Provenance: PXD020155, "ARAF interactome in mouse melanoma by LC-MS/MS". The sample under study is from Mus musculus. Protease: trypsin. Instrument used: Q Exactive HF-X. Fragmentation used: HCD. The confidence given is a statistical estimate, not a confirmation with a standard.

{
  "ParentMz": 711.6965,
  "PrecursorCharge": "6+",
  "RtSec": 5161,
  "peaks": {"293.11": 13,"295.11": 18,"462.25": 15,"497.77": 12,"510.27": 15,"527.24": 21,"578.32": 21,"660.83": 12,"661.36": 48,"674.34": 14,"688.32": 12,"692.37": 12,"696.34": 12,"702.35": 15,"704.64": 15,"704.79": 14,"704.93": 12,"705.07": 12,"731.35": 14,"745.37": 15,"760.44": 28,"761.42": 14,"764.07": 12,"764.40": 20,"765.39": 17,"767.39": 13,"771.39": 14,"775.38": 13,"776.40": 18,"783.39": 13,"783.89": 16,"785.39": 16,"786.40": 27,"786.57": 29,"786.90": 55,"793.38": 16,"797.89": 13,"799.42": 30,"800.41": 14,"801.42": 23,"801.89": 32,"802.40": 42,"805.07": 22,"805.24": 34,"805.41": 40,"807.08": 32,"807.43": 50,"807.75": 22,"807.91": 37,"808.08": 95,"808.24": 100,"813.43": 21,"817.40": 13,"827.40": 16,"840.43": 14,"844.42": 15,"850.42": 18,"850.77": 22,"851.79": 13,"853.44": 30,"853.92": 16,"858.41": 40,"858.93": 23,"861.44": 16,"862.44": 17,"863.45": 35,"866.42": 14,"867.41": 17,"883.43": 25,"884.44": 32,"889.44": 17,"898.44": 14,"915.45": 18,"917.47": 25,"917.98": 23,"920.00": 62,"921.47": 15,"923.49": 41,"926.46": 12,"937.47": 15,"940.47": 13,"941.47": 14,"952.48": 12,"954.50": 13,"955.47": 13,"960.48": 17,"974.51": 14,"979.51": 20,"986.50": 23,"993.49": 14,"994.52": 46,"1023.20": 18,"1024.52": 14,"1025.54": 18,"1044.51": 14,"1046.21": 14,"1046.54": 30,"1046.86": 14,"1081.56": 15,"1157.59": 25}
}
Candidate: FMNSHLQKPYEINLMEELTLKGVTQYYAYVTERQK [0.99]
Mods: none; Theoretical neutral mass: 4264.1337 Da; Precursor mass error: +0.4 ppm; Share of listed intensity explained: 25%; Cleavages seen: 17 of 34; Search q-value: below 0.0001; Protein match: Probable ATP-dependent RNA helicase DDX6 (Ddx6, P54823); Protein positions: 287-321; Organism: Mus musculus; Observed mass: 4264.135 Da; Order not shown by the fragments: F1-K8, P9-E11, E17-L18, T19-L20, G22-V23, T24-Q25, T31-K35
Annotated peaks: y7^2 at 462.25, y8^2 at 497.77, y10^2 at 660.83, y5 at 661.36, b11^2 at 688.32, y6 at 760.44, y19^3 at 764.07, y19^3+i at 764.40, y12^2 at 775.38, b13-NH3^2 at 793.38, b13^2 at 801.89, b13^2+i at 802.40, y20^3 at 807.08, y14-H2O^2 at 844.42, y21^3 at 850.77, y14^2 at 853.44, b15-NH3^2 at 915.45, y15^2 at 917.47, y7 at 923.49, y23^3 at 926.46, b8 at 986.50, y8 at 994.52, y17^2 at 1024.52, y9 at 1157.59